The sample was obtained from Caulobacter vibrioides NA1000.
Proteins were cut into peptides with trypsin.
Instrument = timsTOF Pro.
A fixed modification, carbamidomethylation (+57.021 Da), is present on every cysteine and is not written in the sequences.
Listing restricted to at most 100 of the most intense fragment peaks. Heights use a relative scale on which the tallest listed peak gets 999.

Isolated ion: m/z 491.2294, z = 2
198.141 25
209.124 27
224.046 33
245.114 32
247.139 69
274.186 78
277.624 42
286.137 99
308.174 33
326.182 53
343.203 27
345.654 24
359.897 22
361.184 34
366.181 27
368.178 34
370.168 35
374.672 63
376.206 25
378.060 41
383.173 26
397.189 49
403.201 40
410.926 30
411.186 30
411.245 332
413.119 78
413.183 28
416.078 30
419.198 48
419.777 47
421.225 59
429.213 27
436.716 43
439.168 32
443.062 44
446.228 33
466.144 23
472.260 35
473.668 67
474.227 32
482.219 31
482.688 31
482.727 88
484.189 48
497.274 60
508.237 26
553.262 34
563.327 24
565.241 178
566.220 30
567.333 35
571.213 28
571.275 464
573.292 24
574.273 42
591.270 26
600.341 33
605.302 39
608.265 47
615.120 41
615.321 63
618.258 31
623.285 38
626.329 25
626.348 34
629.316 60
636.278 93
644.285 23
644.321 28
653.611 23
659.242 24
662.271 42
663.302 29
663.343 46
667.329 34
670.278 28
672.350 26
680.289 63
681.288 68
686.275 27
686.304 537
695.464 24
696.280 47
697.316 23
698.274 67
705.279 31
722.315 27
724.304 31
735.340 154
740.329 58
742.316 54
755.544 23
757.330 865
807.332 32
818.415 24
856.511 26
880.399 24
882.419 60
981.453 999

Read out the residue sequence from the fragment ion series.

With a charge of 2+, the precursor at m/z 491.2294 amounts to 980.444 Da as a neutral molecule.

y fragments, read from the C-terminus, starting with one water and one proton (19.018):
y2 274.186: +255.168 = tentatively R + V, order unknown
y3 411.245: +137.059 = H
y4 571.275: +160.030 = C(+57.02)
y5 686.304: +115.029 = D
y6 757.330: +71.026 = A
Last y ion to whole peptide (MH+): 224.12 = a stretch that the mass alone does not identify

b series from the N-terminal end, starting value H+ (1.007):
b(n) 411.186: +410.179 = a stretch that the mass alone does not identify
b(n) 571.213: +160.027 = C(+57.02)
b(n) 807.332: +236.119 = tentatively H + V, order unknown
Step from the final b ion to the whole peptide (MH+ - H2O): 156.11 = R

The complement of y 274.186 lies 99.06 from b 807.332: V

Combined: [224.12 Da]ADCHVR. These steps give only the mass of each gap.

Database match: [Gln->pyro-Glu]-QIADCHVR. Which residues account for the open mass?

[Gln->pyro-Glu]-QI accounts for the 224.12 gap (calc. 224.116).
The peptide's calculated mass is 980.450 Da.

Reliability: near certain
Peak identities:
274.19  y2
411.25  y3
571.28  y4
286.14  y4^2
686.30  y5
757.33  y6
411.19  b4
571.21  b5
807.33  b7
553.26  y4-H2O
277.62  y4-NH3^2
370.17  y6-H2O^2
482.22  precursor-H2O^2
482.73  precursor-NH3^2
981.45  precursor
413.12  internal DCH